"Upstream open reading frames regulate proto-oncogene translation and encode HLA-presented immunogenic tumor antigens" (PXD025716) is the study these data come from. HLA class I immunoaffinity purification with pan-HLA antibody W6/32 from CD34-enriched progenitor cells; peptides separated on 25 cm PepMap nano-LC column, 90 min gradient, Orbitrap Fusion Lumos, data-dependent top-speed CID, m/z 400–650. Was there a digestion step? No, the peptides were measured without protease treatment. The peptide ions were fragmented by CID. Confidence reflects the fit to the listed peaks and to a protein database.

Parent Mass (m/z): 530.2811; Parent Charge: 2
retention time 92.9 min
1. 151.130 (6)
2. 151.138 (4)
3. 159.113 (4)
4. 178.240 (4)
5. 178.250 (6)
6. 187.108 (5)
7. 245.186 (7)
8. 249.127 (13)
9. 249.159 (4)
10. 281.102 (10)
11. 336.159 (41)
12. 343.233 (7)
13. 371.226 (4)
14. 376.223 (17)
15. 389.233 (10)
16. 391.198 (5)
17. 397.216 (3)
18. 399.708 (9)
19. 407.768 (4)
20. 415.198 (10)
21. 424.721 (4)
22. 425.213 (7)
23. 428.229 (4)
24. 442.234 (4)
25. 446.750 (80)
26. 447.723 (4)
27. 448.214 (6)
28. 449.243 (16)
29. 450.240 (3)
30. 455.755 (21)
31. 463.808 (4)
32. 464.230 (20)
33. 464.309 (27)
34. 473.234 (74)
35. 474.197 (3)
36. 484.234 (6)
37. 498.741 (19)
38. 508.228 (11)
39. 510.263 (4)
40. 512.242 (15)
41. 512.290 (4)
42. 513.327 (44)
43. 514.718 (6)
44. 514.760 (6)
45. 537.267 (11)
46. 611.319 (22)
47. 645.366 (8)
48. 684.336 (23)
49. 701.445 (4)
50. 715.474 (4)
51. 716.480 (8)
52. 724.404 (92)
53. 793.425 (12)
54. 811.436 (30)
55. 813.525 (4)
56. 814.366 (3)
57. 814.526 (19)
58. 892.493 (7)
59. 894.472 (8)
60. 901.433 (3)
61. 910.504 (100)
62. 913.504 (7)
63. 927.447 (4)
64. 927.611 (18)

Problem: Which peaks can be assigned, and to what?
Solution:
- 249.127: y2+
- 336.159: y3+
- 449.243: y4+
- 645.366: y6+
- 415.198: b3+
- 611.319: b5+
- 724.404: b6+
- 811.436: b7+
- 910.504: b8+
- 793.425: b7-H2O+
- 892.493: b8-H2O+

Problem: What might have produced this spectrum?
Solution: IWDPVLSVM
Confidence in the match: very high, 99%

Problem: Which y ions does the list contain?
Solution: y2, y3, y4 and y6.